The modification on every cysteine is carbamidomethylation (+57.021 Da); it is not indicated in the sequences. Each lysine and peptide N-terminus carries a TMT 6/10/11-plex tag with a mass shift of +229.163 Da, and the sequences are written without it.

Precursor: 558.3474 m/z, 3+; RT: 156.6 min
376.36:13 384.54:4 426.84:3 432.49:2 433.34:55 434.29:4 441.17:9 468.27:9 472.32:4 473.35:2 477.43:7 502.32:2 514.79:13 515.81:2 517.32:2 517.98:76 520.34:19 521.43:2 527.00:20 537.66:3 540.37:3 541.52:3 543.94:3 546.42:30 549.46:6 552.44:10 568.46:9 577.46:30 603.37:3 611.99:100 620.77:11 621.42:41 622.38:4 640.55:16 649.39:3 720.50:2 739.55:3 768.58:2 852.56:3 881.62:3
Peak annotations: 376.36 y1 +K | 433.34 y2 +G | 520.34 y3 +S | 621.42 y4 +T | 720.50 y5 +V | 739.55 b5 | 852.56 b6 +L | 426.84 b6^2 | 477.43 b7^2 +T | 527.00 b8^2 +V | 577.46 b9^2 +T | 620.77 b10^2 +S | 649.39 b11^2 +G | 502.32 y3-H2O | 603.37 y4-H2O | 517.98 b8-H2O^2 | 568.46 b9-H2O^2 | 611.99 b10-H2O^2 | 640.55 b11-H2O^2 | 468.27 y7^2 or b7-H2O^2 | 552.44 parent-H2O^3 | 434.29 y2 isotope | 521.43 y3 isotope | 622.38 y4 isotope
Possible sequences:
- IDPALLTVTSGK, 99%
PTMs: only the fixed ones | Elemental formula: C70[13C]8H135N15[15N]2O22 | Precursor mass error: +1.6 ppm | Intensity explained: 83% | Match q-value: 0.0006 | Observed mass: 1672.020 Da

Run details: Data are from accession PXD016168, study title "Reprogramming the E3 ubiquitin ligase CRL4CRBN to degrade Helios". Source species: Homo sapiens. Sample conditions: run type: fraction series; strain: Jurkat; material: cells; health: T-cell acute lymphoblastic leukemia cell line; time: 4 hours; tmt channels: vehicle (DMSO) x3, ALV1 1 µM, ALV2 1 µM; fraction: 22. The proteins were cleaved with trypsin. Fragmentation: CID; instrument: Orbitrap Fusion Lumos. Fragment tolerance: 0.5 m/z.